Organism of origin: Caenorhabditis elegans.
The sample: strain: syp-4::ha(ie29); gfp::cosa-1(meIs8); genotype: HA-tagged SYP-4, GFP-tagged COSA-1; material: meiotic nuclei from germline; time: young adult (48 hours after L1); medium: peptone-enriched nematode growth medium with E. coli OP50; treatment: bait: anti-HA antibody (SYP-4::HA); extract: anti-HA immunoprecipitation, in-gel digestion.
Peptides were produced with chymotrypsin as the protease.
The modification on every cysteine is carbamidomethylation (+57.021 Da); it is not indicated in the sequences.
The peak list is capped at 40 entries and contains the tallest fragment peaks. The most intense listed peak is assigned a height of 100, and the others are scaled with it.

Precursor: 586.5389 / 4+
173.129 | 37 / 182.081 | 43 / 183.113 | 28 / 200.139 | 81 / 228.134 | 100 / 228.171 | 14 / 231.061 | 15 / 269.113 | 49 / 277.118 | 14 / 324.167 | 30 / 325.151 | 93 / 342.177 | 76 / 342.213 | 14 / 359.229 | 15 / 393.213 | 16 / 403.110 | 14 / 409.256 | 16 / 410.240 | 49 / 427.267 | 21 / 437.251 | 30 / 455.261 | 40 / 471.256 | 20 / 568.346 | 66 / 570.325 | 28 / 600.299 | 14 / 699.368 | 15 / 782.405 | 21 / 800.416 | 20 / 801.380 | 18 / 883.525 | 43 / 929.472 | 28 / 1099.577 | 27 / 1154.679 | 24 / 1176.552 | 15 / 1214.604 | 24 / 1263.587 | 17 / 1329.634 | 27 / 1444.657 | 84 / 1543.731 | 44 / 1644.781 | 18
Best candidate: VKNLDETVDDDGLKKQFESY
Match probability: 0.99
Modified residues: none | Chemical formula: C102H159N25O38 | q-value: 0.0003 | Observed mass: 2342.126 Da | Residues whose order the peaks leave open: V1-K2, L4-D5, G12-L13, K15-E18
Peak labels:
173.129 | 37 none / 182.081 | 43 y1 / 183.113 | 28 none / 200.139 | 81 none / 228.134 | 100 none / 228.171 | 14 b2 / 231.061 | 15 none / 269.113 | 49 y2 / 277.118 | 14 none / 324.167 | 30 none / 325.151 | 93 none / 342.177 | 76 none / 342.213 | 14 b3 / 359.229 | 15 none / 393.213 | 16 none / 403.110 | 14 DDDG internal / 409.256 | 16 none / 410.240 | 49 none / 427.267 | 21 none / 437.251 | 30 none / 455.261 | 40 none / 471.256 | 20 KNLD internal / 568.346 | 66 none / 570.325 | 28 b5 / 600.299 | 14 none / 699.368 | 15 b6 / 782.405 | 21 b7-H2O / 800.416 | 20 b7 / 801.380 | 18 y6 / 883.525 | 43 none / 929.472 | 28 y7 / 1099.577 | 27 y9 / 1154.679 | 24 none / 1176.552 | 15 none / 1214.604 | 24 y10 / 1263.587 | 17 none / 1329.634 | 27 y11 / 1444.657 | 84 y12 / 1543.731 | 44 y13 / 1644.781 | 18 y14